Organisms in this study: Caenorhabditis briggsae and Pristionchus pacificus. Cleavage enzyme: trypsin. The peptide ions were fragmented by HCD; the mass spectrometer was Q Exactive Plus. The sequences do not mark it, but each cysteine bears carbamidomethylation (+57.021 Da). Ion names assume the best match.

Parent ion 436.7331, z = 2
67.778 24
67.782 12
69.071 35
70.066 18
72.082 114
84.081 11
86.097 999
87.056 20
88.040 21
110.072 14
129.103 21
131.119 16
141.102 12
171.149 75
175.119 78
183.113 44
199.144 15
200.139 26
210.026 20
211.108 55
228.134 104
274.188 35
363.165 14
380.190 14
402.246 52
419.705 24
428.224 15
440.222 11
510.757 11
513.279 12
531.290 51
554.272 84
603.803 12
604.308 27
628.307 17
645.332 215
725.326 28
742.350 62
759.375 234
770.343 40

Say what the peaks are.
V immonium 72.082
N immonium 87.056
y1 175.119
a2 200.139
b2-NH3 211.108
b2 228.134
y2 274.188
y3 402.246
prec-NH3 2+ 428.224
y4-H2O 513.279
y4 531.290
y5-NH3 628.307
y5 645.332

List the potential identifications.
QVNEQVR [0.98]